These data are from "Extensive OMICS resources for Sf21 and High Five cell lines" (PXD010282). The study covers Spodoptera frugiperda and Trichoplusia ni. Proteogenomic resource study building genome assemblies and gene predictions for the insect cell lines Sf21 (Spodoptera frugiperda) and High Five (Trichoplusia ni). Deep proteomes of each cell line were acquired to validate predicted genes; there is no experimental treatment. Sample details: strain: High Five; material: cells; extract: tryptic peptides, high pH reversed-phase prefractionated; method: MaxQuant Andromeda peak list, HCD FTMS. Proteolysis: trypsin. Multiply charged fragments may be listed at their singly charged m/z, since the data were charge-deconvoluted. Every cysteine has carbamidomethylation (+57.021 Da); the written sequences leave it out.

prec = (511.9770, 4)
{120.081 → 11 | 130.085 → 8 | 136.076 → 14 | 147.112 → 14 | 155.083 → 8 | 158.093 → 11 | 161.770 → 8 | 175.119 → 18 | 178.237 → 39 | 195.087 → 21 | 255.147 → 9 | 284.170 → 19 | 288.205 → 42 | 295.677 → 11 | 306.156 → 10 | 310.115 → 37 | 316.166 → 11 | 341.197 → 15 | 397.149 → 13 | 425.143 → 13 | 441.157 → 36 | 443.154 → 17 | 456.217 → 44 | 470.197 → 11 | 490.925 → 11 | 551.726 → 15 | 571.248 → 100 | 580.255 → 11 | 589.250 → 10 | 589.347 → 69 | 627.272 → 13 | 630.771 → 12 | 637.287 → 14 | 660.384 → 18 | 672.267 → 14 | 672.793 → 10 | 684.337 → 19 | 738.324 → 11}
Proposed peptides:
  HGDMLTM(+15.99)HYTGTLDDGHK (confidence 95%)
Formula: C85H129N25O30S2
Matched intensity: 55%
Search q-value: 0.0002
Protein match: peptidylprolyl isomerase (LOC118277063, A0A9R0DFR9)
Location: 42-59
Stretches of unproven order: H1-G2, L5-H8, T10-G11
Peak labels: 147.112: y1, 284.170: y2, 341.197: y3, 456.217: y4, 571.248: y5, 684.337: y6, 195.087: b2, 310.115: b3, 441.157: b4, 470.197: b8^2+, 551.726: b9^2+, 630.771: b11^2+, 130.085: y1-NH3, 637.287: b6-H2O, 738.324: b7-CH4SO, 672.267: b12-H2O^2+, 425.143: DDGH internal, 136.076: imm. Y